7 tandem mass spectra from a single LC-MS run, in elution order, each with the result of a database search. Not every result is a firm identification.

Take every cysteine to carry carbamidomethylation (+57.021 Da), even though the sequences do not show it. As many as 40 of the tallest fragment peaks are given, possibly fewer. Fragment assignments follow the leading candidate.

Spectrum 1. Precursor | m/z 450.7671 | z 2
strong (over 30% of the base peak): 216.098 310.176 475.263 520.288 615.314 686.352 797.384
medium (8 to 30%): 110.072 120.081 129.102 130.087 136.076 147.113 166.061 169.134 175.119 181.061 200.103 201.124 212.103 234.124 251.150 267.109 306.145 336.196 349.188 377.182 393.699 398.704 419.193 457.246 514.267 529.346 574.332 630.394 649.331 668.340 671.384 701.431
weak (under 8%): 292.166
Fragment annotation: 175.12 (y1), 200.10 (b3), 529.35 (y5), 630.39 (y6), 701.43 (y7)
Best candidate: AGAATGAIIR [high]
Modified residues: none | Formula: C38H69N13O12 | Backbone bonds with an ion: 4 of 9
Likely interfering peptide: SQATGFYK/2 at m/z 451.23, with 147.11 (y1), 216.10 (b2), 310.18 (y2), 457.25 (y3), 514.27 (y4), 615.31 (y5), 686.35 (y6)

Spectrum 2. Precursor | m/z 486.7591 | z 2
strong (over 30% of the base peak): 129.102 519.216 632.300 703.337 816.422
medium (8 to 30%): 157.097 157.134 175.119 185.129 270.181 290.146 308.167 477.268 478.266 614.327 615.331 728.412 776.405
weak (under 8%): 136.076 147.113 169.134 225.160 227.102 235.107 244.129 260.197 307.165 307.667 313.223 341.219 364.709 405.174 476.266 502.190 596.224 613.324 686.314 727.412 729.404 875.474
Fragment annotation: 129.10 (a2), 157.10 (b2), 157.13 (internal-IA-CO), 175.12 (y1), 185.13 (internal-IA), 270.18 (b3), 290.15 (y2), 313.22 (a4), 341.22 (b4), 405.17 (y3), 502.19 (y4-NH3), 519.22 (y4), 632.30 (y5), 686.31 (y6-NH3), 703.34 (y6), 816.42 (y7)
Best candidate: GVIAINDDR [very high]
Modified residues: none | Formula: C40H69N13O15 | Backbone bonds with an ion: 7 of 8

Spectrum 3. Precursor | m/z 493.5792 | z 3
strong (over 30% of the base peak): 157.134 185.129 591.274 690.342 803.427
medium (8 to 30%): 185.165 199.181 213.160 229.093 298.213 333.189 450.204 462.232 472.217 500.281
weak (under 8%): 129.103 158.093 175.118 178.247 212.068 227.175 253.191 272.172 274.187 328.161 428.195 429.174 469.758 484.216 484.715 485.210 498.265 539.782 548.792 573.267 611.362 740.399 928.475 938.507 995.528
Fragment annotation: 158.09 (a2), 175.12 (y1), 274.19 (y2), 500.28 (y4), 928.48 (y8)
Best candidate: NAIDHGIEEPEVR [high]
Modified residues: none | Formula: C62H99N19O23 | Backbone bonds with an ion: 4 of 12
Likely interfering peptide: ALLVEETGR/2 at m/z 494.28, with 185.13 (b2), 298.21 (b3), 333.19 (y3), 462.23 (y4), 591.27 (y5), 690.34 (y6), 803.43 (y7)

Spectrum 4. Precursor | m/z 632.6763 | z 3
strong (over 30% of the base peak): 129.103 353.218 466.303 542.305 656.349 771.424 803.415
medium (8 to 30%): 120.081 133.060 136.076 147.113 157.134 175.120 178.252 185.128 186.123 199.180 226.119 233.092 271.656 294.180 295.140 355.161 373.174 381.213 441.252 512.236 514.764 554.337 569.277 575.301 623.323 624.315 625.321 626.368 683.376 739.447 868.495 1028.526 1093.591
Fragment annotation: 120.08 (imm. F), 175.12 (y1), 186.12 (b2), 271.66 (y5^2+), 294.18 (internal-PPV), 355.16 (internal-EPQ), 441.25 (internal-PPVF), 514.76 (y9^2+), 542.31 (y5), 554.34 (internal-PPVFI), 626.37 (b6), 656.35 (y6), 683.38 (internal-PPVFIE), 739.45 (b7), 803.42 (y7), 868.50 (b8), 1028.53 (y9), 1093.59 (b10)
Best candidate: GKPPVFIEPQFNPQAAR [very high]
Modified residues: none | Formula: C88H134N24O23 | Backbone bonds with an ion: 8 of 16

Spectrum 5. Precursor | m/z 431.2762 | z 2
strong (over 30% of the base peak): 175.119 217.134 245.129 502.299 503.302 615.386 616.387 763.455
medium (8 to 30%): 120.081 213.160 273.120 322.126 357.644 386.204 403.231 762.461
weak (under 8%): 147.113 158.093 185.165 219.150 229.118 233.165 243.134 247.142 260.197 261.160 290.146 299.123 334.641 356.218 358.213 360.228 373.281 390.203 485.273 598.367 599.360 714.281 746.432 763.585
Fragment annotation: 120.08 (imm. F), 147.11 (y1), 219.15 (a2), 247.14 (b2), 260.20 (y2), 360.23 (b3), 373.28 (y3)
Best candidate: VFLELLK [high]
Modified residues: none | Formula: C43H72N8O10 | Backbone bonds with an ion: 5 of 6

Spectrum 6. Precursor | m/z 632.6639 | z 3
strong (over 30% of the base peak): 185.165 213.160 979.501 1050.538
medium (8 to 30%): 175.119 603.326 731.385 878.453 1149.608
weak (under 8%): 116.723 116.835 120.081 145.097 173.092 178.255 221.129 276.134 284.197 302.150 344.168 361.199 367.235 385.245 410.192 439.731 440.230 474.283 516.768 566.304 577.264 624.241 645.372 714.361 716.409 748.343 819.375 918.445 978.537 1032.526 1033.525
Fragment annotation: 175.12 (y1), 410.19 (b9^2+), 645.37 (y6), 716.41 (y7), 748.34 (b8), 819.38 (b9), 918.45 (b10), 978.54 (y9)
Best candidate: HQAGADPAAVVYAAIQSAR [high]
Modified residues: none | Formula: C82H130N26O26 | Backbone bonds with an ion: 6 of 18 | Species: Moorella thermoacetica
Likely interfering peptide: IVATFQELWR/2 at m/z 631.85, with 213.16 (b2), 284.20 (b3), 361.20 (y2), 385.25 (b4), 474.28 (y3), 603.33 (y4), 731.39 (y5), 878.45 (y6), 979.50 (y7), 1050.54 (y8), 1149.61 (y9)

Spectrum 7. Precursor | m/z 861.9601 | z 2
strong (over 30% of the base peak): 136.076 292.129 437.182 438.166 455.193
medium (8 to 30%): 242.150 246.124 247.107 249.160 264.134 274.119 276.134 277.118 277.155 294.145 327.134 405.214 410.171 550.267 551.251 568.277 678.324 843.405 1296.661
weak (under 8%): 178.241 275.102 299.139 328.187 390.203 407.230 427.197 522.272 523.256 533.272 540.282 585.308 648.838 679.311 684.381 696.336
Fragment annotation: 328.19 (b3), 648.84 (y12^2+), 1296.66 (y12)
Best candidate: VLDVPGPEMITGELPR [low]

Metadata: Species: Moorella thermoacetica ATCC 39073. Sample details: strain: ATCC 39073. Proteolysis was carried out with trypsin. Mass spectrometer: Orbitrap Fusion Lumos. Fragmentation method: HCD.